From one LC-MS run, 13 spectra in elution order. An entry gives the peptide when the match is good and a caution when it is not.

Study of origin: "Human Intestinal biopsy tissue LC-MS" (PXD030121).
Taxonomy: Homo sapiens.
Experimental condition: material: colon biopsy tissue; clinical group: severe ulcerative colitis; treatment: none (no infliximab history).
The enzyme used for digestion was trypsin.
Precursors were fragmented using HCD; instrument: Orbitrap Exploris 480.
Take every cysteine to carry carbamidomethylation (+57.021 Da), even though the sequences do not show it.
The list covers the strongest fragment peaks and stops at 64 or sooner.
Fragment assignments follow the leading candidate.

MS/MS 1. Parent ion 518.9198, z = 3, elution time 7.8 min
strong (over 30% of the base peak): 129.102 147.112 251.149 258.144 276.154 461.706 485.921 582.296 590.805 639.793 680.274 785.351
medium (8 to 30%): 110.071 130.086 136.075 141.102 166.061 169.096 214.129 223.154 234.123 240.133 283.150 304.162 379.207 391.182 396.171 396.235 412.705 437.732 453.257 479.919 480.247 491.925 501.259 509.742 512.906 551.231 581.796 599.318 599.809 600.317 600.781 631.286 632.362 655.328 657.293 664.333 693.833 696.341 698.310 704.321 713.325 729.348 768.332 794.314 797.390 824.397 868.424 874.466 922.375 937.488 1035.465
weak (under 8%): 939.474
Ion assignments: 693.833: y13++, 169.096: b2, 141.102: a2, 110.071: immonium H, 600.781: y11++, 698.310: y5, 729.348: y14++, 797.390: y6, 868.424: y7, 939.474: y8
Possible peptides:
1. PASVSSSAAVEHEQR [fair]

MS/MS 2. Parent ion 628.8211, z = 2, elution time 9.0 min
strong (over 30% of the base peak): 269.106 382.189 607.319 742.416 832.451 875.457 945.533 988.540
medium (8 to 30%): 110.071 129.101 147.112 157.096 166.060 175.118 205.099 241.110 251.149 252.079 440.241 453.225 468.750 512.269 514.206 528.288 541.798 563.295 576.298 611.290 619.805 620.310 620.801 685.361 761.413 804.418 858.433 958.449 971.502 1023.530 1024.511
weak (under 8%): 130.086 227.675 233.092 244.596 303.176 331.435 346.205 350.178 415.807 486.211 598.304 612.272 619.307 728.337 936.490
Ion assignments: 269.106: b2, 988.540: y9, 382.189: b3, 875.457: y8, 620.310: p-NH3++, 971.502: y9-NH3, 110.071: immonium H, 129.101: y1-H2O, 241.110: a2, 804.418: y7, 563.295: y10++, 576.298: y5, 453.225: b4, 147.112: y1, 858.433: y8-NH3, 346.205: y3, 130.086: y1-NH3
Possible peptides:
1. MHLAGK[+43.0058]TEQAK [fair]

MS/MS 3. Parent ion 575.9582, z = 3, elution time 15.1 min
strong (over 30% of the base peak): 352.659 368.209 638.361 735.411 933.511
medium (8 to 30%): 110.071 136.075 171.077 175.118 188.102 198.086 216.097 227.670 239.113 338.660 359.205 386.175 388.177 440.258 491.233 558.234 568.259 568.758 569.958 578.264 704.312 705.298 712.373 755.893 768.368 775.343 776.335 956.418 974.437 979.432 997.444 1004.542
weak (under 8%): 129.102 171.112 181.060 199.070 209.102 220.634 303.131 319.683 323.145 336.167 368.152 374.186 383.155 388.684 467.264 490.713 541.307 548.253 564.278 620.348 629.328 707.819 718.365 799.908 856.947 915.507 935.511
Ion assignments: 368.209: y7++, 933.511: y9, 638.361: y6, 735.411: y7, 352.659: b8-H2O++, 440.258: y4, 712.373: y15++, 776.335: b9-NH3, 974.437: b11-NH3, 110.071: immonium H, 216.097: b2, 569.958: p-H2O+++, 755.893: y16++, 388.177: b9-H2O++, 175.118: y1, 491.233: int PAGGHA, 1004.542: y10, 188.102: a2, 775.343: b9-H2O, 198.086: b2-H2O, 705.298: b8-NH3, 704.312: b8-H2O, 359.205: y7-H2O++, 323.145: int AGGH, 383.155: b4-NH3, 915.507: y9-H2O, 303.131: b3, 319.683: y6++, 467.264: y9++, 209.102: int HA, 541.307: y5, 220.634: y4++, 199.070: b2-NH3, 620.348: y6-H2O
Possible peptides:
1. QSSPAGGHAPTPPTPAPR [firm]
Theoretical neutral mass: 1724.8594 Da
Species: Homo sapiens
Peptide ends: one end was not made by the enzyme

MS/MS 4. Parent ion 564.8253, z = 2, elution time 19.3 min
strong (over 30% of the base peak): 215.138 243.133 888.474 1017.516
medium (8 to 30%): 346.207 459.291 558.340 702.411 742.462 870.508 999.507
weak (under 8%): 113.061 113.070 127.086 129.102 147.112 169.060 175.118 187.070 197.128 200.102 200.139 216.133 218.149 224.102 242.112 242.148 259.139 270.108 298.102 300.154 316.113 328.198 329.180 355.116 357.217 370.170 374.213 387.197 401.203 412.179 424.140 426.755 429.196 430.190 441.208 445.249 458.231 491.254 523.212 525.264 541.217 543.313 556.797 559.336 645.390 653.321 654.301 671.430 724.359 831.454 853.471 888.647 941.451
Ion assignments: 870.508: y8, 558.340: y5, 742.462: y7, 445.249: y4, 259.139: b2, 370.170: b3-NH3, 441.208: b4-NH3, 853.471: y8-NH3, 374.213: y3, 458.231: b4, 387.197: b3, 242.112: b2-NH3, 175.118: y1
Possible peptides:
1. SK[+43.0058]QAILAAQR [fair]
2. [+43.0058]-SKQAILAAQR [speculative]
Species: Homo sapiens

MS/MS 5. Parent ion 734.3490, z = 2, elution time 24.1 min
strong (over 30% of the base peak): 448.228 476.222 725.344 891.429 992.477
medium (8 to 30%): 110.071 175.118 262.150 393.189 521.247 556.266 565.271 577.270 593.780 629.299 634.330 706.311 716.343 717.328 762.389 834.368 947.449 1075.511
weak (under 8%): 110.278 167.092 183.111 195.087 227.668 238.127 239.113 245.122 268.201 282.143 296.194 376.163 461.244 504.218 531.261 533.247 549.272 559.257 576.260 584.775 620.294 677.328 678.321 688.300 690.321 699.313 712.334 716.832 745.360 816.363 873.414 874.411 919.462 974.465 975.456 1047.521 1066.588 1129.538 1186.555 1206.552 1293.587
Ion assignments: 725.344: p-H2O++, 992.477: y8, 476.222: b5, 891.429: y7, 448.228: a5, 565.271: y9++, 762.389: y6, 110.071: immonium H, 521.247: y4, 577.270: b6, 629.299: y11++, 634.330: y5, 556.266: y9-H2O++, 593.780: y10++, 834.368: b8, 393.189: y3, 706.311: b7, 1075.511: b10, 175.118: y1, 262.150: y2, 947.449: b9, 584.775: y10-H2O++, 974.465: y8-H2O, 688.300: b7-H2O, 195.087: int GH, 1129.538: y9, 167.092: int GH-CO, 975.456: y8-NH3, 620.294: y11-H2O++, 282.143: b3, 1206.552: b11, 549.272: a6, 1186.555: y10, 559.257: b6-H2O, 816.363: b8-H2O, 1293.587: b12, 745.360: y6-NH3, 1047.521: a10, 376.163: y3-NH3, 874.411: y7-NH3, 245.122: y2-NH3, 504.218: y4-NH3, 873.414: y7-H2O, 678.321: a7, 239.113: int HT, 919.462: a9, 183.111: a2
Possible peptides:
1. [-18.0106]-EVAGHTEQLQMSR [fair]

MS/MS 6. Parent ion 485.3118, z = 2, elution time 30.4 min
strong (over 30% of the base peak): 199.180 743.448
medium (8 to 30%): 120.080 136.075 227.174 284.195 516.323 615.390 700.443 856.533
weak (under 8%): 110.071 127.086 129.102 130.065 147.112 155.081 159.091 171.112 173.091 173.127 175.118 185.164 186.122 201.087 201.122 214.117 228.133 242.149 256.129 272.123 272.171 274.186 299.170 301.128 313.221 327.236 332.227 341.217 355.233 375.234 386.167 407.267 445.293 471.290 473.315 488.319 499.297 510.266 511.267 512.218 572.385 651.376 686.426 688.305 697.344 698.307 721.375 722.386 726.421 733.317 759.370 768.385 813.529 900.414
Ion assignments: 743.448: y7, 199.180: a2, 516.323: y4, 615.390: y5, 227.174: b2, 856.533: y8, 284.195: b3, 686.426: y6, 726.421: y7-NH3, 175.118: y1, 242.149: int LGA, 355.233: b4, 341.217: int LGAV, 171.112: int LG, 327.236: a4, 274.186: y2, 228.133: int GAV, 499.297: y4-NH3, 299.170: int GAVA
Possible peptides:
1. ILGAVAK[+43.0058]VR [good]
Theoretical neutral mass: 968.6131 Da
Species: Homo sapiens

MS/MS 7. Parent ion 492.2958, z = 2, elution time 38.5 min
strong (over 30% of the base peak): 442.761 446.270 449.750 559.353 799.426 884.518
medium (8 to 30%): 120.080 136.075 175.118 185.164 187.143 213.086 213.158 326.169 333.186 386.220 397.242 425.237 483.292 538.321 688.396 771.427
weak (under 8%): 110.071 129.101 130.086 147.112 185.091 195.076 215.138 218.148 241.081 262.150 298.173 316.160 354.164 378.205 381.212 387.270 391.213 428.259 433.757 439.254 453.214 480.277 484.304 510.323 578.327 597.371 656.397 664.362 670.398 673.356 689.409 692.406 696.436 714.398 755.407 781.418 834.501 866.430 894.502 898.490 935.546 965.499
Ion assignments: 442.761: y8++, 446.270: y4, 559.353: y5, 884.518: y8, 333.186: y3, 771.427: y7, 386.220: y7++, 688.396: y6, 213.086: int T[-18.0106]E, 326.169: int LT[-18.0106]E, 483.292: p-H2O++, 185.164: a2, 425.237: b4, 397.242: a4, 175.118: y1, 538.321: b5, 213.158: b2, 433.757: y8-H2O++, 262.150: y2, 439.254: int LT[-18.0106]EI, 510.323: a5, 428.259: y4-H2O, 185.091: int T[-18.0106]E-CO, 316.160: y3-NH3, 195.076: int T[-18.0106]E-H2O
Possible peptides:
1. VLT[-18.0106]EIIASR [good]
Theoretical neutral mass: 982.5811 Da
Species: Homo sapiens

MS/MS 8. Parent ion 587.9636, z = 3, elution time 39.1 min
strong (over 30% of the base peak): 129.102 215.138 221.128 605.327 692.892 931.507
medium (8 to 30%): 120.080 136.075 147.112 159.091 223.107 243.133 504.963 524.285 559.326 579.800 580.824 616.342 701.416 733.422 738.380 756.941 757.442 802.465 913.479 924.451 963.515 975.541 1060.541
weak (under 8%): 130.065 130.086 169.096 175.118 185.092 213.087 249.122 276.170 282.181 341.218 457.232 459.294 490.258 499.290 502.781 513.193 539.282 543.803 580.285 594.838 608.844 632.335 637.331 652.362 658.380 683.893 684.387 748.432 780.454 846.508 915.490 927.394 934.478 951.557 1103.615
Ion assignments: 580.824: y9++, 616.342: y10++, 524.285: y8++, 513.193: b5-H2O, 632.335: y5, 175.118: y1, 934.478: y7, 213.087: b2-H2O
Possible peptides:
1. ETDNAAIIMK[+43.0058]VDKDR [speculative]

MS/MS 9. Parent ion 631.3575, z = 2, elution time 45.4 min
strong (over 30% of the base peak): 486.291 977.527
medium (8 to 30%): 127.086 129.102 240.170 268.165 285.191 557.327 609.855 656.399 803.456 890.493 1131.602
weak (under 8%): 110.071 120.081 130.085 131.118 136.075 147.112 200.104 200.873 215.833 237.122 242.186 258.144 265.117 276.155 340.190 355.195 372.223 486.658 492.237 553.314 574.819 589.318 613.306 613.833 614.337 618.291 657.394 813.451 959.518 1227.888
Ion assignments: 977.527: y9, 486.291: y4, 557.327: y5, 285.191: b2, 890.493: y8, 129.102: y1-H2O, 656.399: y6, 268.165: b2-NH3, 803.456: y7, 1131.602: y10-NH3, 355.195: b3-NH3, 147.112: y1, 120.081: immonium F, 574.819: y10++, 372.223: b3, 959.518: y9-H2O, 130.085: y1-NH3, 276.155: y2, 258.144: y2-H2O
Possible peptides:
1. IK[+43.0058]SSFVAPLEK [good]
Theoretical neutral mass: 1260.7078 Da
Species: Homo sapiens

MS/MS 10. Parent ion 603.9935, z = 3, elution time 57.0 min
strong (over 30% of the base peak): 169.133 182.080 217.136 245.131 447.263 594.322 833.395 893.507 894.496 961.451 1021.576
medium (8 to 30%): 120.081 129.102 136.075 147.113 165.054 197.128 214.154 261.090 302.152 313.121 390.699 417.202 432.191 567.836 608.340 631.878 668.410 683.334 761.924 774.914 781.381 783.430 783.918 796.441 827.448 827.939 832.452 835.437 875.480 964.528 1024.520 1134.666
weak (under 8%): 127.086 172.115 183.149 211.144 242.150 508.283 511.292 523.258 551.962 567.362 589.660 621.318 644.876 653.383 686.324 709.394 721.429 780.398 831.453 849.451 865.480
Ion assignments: 217.136: a2, 893.507: y8, 447.263: y8++, 1021.576: y10, 245.131: b2, 147.113: y1, 1134.666: y11, 129.102: y1-H2O, 783.430: y14++, 432.191: int MEK[+43.0058], 774.914: y14-NH3++, 668.410: y6, 567.836: y11++, 242.150: int LGA, 653.383: y12++, 567.362: y5, 644.876: y12-NH3++, 709.394: y13-NH3++, 511.292: y10++
Possible peptides:
1. LMMEK[+43.0058]LGAPQTHLGLK [good]
Theoretical neutral mass: 1808.9641 Da

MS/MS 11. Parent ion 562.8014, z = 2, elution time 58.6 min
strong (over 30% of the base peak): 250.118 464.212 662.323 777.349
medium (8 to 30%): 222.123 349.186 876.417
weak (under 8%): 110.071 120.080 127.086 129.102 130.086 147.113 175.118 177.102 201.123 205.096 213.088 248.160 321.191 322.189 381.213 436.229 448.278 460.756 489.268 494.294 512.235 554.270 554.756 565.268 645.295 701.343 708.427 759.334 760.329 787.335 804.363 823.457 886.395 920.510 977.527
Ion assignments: 120.080: immonium F, 460.756: y8++, 823.457: y7, 977.527: y9, 708.427: y6, 147.113: y1, 205.096: b2, 920.510: y8, 129.102: y1-H2O, 130.086: y1-NH3, 448.278: y4, 177.102: a2, 489.268: y9++, 248.160: y2
Possible peptides:
1. FGPDFITVTK [good]
Theoretical neutral mass: 1123.5914 Da
Species: Homo sapiens
Peptide ends: one end was not made by the enzyme

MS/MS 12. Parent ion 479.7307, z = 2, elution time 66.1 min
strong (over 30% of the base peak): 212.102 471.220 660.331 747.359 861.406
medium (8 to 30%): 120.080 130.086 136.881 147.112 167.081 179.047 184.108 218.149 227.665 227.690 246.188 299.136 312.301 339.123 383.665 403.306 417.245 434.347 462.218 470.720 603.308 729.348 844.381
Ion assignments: 747.359: y8, 861.406: y9, 212.102: b2, 660.331: y7, 471.220: p-NH3++, 844.381: y9-NH3, 299.136: b3, 184.108: a2, 417.245: y4, 218.149: y2, 147.112: y1, 603.308: y6, 130.086: y1-NH3, 729.348: y8-H2O, 470.720: p-H2O++
Possible peptides:
1. PNSGGEAQAK [firm]
Theoretical neutral mass: 957.4516 Da
Species: Homo sapiens
Peptide ends: one end was not made by the enzyme

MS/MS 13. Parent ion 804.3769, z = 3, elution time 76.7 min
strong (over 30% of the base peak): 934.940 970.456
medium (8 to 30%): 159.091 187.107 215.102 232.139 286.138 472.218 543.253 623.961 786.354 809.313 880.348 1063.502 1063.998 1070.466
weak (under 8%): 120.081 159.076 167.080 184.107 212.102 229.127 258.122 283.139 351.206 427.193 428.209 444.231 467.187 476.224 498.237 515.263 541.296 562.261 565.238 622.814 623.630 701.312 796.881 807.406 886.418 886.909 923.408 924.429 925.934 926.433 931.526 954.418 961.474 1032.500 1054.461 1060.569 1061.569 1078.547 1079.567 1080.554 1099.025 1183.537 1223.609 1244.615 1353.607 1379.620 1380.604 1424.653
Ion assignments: no ion series assigned
Possible peptides: no reliable match